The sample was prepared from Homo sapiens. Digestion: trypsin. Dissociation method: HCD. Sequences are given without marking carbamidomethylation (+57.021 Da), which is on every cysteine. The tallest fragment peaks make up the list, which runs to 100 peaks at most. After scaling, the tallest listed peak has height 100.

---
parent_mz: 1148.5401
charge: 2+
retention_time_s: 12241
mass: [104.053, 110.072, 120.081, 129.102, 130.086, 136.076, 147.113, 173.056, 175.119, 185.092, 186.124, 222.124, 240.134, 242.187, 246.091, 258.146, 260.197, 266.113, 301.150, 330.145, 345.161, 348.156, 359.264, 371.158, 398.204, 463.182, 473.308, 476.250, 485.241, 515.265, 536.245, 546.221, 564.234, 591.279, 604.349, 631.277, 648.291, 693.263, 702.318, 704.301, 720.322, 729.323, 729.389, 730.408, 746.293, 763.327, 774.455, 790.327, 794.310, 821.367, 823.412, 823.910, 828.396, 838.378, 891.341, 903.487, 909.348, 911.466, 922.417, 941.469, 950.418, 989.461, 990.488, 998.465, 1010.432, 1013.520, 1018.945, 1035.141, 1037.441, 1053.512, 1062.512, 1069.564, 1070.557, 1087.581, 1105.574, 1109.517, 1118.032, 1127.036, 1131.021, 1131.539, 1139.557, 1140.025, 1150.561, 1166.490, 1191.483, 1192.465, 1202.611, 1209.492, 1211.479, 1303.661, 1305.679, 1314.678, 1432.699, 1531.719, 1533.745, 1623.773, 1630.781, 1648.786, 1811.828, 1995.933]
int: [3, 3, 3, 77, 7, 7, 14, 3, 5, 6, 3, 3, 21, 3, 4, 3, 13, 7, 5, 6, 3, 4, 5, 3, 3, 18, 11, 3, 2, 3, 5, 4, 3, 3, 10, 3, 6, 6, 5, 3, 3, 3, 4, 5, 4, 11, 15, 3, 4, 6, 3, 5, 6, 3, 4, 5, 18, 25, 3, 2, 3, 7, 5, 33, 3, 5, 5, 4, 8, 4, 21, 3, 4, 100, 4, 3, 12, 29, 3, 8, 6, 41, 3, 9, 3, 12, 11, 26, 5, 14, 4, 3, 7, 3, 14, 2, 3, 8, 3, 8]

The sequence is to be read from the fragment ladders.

Precursor record: m/z 1148.5401 | charge 2+ | neutral mass 2295.066 Da.

y ladder from the C-terminus, baseline water + proton = 19.018:
y1 147.113: +128.095 = K
y2 260.197: +113.084 = L/I
y3 359.264: +99.067 = V
y4 473.308: +114.044 = N
y5 604.349: +131.041 = M
y7 774.455: +170.106 = a mass that would fit A + V, or G + L/I
y? 1087.581: +313.126 = an unread stretch
y? 1202.611: +115.030 = D
y? 1303.661: +101.050 = T
y? 1432.699: +129.038 = E
y? 1533.745: +101.046 = T
y? 1648.786: +115.041 = D
y? 1995.933: +347.147 = an unread stretch
Intact peptide (MH+) less the final y ion: 300.14 = a mass that would fit H + Y, or N + W

Take a proton (1.007) as the start and read the b series from the N-terminus:
b? 173.056: +172.049 = a mass that would fit D + G
b? 301.150: +128.094 = K
b? 398.204: +97.054 = P
b? 763.327: +365.123 = an unread stretch
b? 1209.492: +446.165 = an unread stretch

Between the cleavages of b 398.204 and y 1648.786, by the precursor mass: 250.09 = a mass that would fit S + Y

What the steps support is (172.049 Da)KP(250.09 Da)DTETD(313.126 Da)(170.106 Da)MNVLK; they leave the rest open. L = Leu or Ile.

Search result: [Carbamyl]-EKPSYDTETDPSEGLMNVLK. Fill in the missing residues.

[Carbamyl]-E accounts for the 172.049 gap (calc. 172.048).
SY accounts for the 250.09 gap (calc. 250.095).
PSE accounts for the 313.126 gap (calc. 313.127).
GL accounts for the 170.106 gap (calc. 170.106).
Whole peptide: calculated 2295.058 Da, measured 2295.066.

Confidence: 99%
Fragment ions:
Imm-M: 104.053
y1-H2O: 129.102
y1-NH3: 130.086
Imm-Y: 136.076
y1: 147.113
b1: 173.056
int(PS): 185.092
y2-H2O: 242.187
int(MN): 246.091
y2: 260.197
b2: 301.150
int(PSY-H2O): 330.145
int(MNV): 345.161
int(PSY): 348.156
y3: 359.264
int(PSEG): 371.158
b3: 398.204
int(PSYD): 463.182
y4: 473.308
int(KPSY): 476.250
int(PSYDT): 564.234
y5: 604.349
b5-NH3: 631.277
b6-NH3: 746.293
b6: 763.327
y7: 774.455
b14^2: 790.327
y18-H2O^2: 989.461
y18^2: 998.465
b18-NH3^2: 1010.432
b18^2: 1018.945
y19-H2O^2: 1053.512
y19^2: 1062.512
y10-H2O: 1069.564
y10-NH3: 1070.557
y10: 1087.581
parent-NH3^2: 1140.025
b10-H2O: 1191.483
b10-NH3: 1192.465
y11: 1202.611
b10: 1209.492
y12: 1303.661
y13: 1432.699
y14: 1533.745
y15: 1648.786
y16: 1811.828
y18: 1995.933